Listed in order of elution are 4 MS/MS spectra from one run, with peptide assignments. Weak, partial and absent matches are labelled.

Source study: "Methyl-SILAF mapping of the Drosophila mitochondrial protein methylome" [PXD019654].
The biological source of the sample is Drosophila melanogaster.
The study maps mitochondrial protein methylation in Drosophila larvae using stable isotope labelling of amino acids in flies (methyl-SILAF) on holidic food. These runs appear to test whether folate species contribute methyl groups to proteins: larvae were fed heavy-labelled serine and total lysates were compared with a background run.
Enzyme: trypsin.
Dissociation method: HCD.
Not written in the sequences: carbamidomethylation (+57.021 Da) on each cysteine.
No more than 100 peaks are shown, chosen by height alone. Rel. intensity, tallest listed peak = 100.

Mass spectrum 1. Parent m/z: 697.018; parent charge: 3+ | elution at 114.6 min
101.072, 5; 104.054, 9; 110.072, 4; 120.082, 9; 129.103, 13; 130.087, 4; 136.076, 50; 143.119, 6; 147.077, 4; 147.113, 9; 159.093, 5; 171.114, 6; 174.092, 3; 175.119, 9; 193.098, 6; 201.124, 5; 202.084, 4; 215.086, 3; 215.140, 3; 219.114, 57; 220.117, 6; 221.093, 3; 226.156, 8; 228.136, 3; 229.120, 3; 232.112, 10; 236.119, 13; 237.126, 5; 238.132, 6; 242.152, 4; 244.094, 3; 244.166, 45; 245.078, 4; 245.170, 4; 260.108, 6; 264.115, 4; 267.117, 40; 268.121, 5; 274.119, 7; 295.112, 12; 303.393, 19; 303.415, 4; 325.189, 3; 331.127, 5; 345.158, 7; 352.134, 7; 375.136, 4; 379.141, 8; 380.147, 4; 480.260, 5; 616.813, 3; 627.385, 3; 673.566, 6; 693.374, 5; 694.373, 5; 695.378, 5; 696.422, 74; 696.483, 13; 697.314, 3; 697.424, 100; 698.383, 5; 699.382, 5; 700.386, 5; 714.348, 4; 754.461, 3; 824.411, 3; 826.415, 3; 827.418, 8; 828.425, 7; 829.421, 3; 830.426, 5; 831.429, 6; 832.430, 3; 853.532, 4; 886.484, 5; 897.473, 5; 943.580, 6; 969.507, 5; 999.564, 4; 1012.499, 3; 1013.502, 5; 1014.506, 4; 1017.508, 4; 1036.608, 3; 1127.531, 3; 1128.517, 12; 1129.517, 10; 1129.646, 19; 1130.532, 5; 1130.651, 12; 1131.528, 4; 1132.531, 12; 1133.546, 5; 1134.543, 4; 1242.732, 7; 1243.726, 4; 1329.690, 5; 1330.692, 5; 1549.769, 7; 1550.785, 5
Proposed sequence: YMGYSNEIGESFRPLVPK picked at isotope +2
How sure: fairly confident, 90%
Alternative assignments: YMGYSN(+0.98)EIGESFRPLVPK picked at isotope +1, doubtful, 10%
Fragment ions (best match): immonium M = 104.054; immonium F = 120.082; y1-18 = 129.103; y1-17 = 130.087; immonium Y = 136.076; y1 = 147.113; y2-18 = 226.156; y2 = 244.166; y2 13C = 245.170; a2 = 267.117; a2 13C = 268.121; b2 = 295.112; int SNE = 331.127; b3 = 352.134; y8 = 943.580; y10 = 1129.646; y10 13C = 1130.651; y11 = 1242.732; y11 13C = 1243.726

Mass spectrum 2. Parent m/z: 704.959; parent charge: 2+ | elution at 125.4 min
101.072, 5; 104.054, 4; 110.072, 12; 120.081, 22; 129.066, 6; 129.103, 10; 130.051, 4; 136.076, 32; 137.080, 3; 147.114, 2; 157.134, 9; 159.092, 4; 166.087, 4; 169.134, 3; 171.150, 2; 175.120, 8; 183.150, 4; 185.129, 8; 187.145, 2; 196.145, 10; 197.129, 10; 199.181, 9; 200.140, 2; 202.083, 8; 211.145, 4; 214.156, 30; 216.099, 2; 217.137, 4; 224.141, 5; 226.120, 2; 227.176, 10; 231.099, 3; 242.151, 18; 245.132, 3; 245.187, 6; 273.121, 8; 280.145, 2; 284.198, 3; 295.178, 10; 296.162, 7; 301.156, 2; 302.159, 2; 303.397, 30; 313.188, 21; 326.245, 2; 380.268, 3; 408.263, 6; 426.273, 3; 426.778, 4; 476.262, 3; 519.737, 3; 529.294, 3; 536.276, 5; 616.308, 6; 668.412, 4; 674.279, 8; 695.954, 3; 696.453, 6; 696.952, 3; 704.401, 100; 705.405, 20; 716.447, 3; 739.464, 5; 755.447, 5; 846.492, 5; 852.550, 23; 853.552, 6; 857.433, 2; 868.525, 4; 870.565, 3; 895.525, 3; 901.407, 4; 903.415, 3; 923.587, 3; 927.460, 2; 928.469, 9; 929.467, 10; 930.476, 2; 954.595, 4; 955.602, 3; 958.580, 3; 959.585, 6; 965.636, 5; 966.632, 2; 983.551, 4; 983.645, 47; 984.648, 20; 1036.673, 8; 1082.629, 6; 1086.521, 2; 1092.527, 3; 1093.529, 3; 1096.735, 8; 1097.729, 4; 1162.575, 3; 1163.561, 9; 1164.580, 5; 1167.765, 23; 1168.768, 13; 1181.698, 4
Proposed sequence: QIALPFRKPLIL
How sure: leaning, 80%
Alternative assignments: none of these, doubtful, 20%
Fragment ions: a1 = 101.072; immonium F = 120.081; a2 = 214.156; b2-18 = 224.141; y2-18 = 227.176; b2 = 242.151; y2 = 245.187; b3-18 = 295.178; b3-17 = 296.162; b3 = 313.188; b4-18 = 408.263; b4 = 426.273; p-18^2 = 695.954; p-17^2 = 696.453; p-17^2 13C = 696.952; int PFRKPL = 739.464; b8 = 954.595; b8 13C = 955.602; y8 = 983.645; y8 13C = 984.648; y9 = 1096.735; y9 13C = 1097.729; y10 = 1167.765; y10 13C = 1168.768

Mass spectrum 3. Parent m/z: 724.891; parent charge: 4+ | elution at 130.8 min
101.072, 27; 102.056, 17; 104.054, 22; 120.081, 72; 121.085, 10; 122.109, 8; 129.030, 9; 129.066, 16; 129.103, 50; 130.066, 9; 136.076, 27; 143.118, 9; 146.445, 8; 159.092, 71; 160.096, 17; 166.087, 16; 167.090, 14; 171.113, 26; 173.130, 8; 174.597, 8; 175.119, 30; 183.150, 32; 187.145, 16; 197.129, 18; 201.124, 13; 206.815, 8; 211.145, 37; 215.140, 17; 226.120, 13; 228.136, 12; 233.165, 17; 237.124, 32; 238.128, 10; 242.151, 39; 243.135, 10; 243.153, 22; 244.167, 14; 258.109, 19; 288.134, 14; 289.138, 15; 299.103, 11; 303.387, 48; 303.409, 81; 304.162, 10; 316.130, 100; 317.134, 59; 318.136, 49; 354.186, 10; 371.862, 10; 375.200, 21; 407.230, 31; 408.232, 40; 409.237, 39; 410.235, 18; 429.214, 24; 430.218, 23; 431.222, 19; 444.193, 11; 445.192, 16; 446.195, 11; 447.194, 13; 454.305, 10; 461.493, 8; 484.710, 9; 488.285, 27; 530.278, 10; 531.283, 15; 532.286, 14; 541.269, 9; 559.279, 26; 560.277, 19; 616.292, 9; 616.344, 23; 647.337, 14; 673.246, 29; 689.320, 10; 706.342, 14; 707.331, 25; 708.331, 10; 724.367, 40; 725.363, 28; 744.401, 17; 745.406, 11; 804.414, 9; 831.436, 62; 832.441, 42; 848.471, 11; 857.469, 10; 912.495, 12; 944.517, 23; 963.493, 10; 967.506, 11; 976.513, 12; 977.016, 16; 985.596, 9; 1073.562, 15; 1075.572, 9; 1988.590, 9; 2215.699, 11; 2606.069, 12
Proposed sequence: KILEPMRLPEGDTTLQEISQQLAER picked at isotope +1
How sure: fairly confident, 90%
Fragment ions: immonium Q = 101.072; immonium E = 102.056; immonium M = 104.054; y1 = 175.119; y2 = 304.162; y3 = 375.200; y4 = 488.285; y5 = 616.344; y6 = 744.401; y6 13C = 745.406; y7 = 831.436; y7 13C = 832.441; y8 = 944.517; b17-18^2 = 967.506; b17^2 = 976.513; b17^2 13C = 977.016; y9 = 1073.562

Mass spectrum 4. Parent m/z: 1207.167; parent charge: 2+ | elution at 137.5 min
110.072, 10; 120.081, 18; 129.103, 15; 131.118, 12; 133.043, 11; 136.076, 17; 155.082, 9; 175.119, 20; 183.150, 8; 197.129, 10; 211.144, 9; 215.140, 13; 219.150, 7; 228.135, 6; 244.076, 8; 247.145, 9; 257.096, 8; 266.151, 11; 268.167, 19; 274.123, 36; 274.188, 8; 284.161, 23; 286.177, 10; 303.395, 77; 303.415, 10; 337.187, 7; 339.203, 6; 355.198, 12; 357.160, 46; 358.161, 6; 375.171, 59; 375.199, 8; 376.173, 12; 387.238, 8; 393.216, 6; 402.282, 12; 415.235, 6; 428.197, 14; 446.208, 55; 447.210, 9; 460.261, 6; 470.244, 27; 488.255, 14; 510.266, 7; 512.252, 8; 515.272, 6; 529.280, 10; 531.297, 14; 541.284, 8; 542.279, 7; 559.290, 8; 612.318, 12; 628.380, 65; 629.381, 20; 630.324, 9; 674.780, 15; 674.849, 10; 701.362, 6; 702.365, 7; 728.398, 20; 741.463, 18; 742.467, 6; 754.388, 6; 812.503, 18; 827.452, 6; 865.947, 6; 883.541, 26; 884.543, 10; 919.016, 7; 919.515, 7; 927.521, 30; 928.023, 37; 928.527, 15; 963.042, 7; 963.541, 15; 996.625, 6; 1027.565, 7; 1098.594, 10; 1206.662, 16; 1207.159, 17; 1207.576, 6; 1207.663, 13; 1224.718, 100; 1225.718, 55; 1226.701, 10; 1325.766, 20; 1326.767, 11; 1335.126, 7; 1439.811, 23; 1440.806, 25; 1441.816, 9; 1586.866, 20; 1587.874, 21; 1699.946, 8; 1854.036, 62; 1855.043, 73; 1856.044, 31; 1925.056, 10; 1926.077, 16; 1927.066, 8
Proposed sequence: ICTIAPGLFNTPMLAALPEKVR picked at isotope +1
How sure: confident, 99%
Fragment ions: immonium F = 120.081; immonium C(cam) = 133.043; int PG = 155.082; y1 = 175.119; int LP-28 = 183.150; int TI-18 = 197.129; int LP = 211.144; int TI = 215.140; int PGL = 268.167; b2 = 274.123; y2 = 274.188; int TIA = 286.177; int PEK-18 = 337.187; int IAPG = 339.203; int PEK = 355.198; b3-18 = 357.160; b3-18 13C = 358.161; b3 = 375.171; b3 13C = 376.173; y3 = 402.282; int PGLF = 415.235; int CTIA = 446.208; int CTIA 13C = 447.210; a4 = 460.261; b4-18 = 470.244; b4 = 488.255; int PGLFN = 529.280; a5 = 531.297; b5-18 = 541.284; b5 = 559.290; y5 = 628.380; y5 13C = 629.381; int PGLFNT = 630.324; y6 = 741.463; y6 13C = 742.467; y7 = 812.503; y8 = 883.541; y8 13C = 884.543; y17-17^2 = 919.016; y17-17^2 13C = 919.515; y17^2 = 927.521; y17^2 13C = 928.023; y17^2 13C2 = 928.527; y18^2 = 963.042; y18^2 13C = 963.541; y9 = 996.625; p^2 = 1206.662; p^2 13C = 1207.159; p^2 13C2 = 1207.663; y11 = 1224.718; y11 13C = 1225.718; y12 = 1325.766; y12 13C = 1326.767; y13 = 1439.811; y13 13C = 1440.806; y13 13C2 = 1441.816; y14 = 1586.866; y14 13C = 1587.874; y17 = 1854.036; y17 13C = 1855.043; y17 13C2 = 1856.044